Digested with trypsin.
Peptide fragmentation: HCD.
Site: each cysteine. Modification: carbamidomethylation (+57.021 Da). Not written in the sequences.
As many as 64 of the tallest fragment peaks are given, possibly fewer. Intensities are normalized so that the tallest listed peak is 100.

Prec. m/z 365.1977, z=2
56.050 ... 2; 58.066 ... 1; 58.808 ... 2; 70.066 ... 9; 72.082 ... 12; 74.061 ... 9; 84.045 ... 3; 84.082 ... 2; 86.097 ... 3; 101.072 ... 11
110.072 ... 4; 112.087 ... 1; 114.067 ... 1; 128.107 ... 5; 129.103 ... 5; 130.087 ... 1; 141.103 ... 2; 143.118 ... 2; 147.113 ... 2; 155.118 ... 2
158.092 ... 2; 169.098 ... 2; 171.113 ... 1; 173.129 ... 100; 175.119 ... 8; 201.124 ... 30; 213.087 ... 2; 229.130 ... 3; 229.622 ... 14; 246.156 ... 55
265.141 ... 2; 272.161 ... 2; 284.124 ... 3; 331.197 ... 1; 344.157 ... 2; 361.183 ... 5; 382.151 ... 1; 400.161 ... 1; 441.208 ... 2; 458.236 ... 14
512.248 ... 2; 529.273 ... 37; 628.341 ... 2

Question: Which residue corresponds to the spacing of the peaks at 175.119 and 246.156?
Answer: The two peaks differ by 71.037; this matches alanine (A), residue mass 71.037.

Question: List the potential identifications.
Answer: TVAPDAR [0.99]

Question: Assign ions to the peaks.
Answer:
- 70.066: imm. P
- 72.082: imm. V
- 74.061: a1
- 112.087: imm. R-NH3
- 141.103: int. AP-CO
- 143.118: int. VA-CO
- 158.092: y1-NH3
- 169.098: int. AP
- 171.113: int. VA
- 173.129: a2
- 175.119: y1
- 201.124: b2
- 213.087: int. PD
- 229.130: y2-NH3
- 229.622: y4^2
- 246.156: y2
- 265.141: y5^2
- 272.161: b3
- 284.124: int. APD
- 344.157: y3-NH3
- 361.183: y3
- 441.208: y4-NH3
- 458.236: y4
- 512.248: y5-NH3
- 529.273: y5
- 628.341: y6

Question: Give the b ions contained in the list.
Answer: b2 and b3.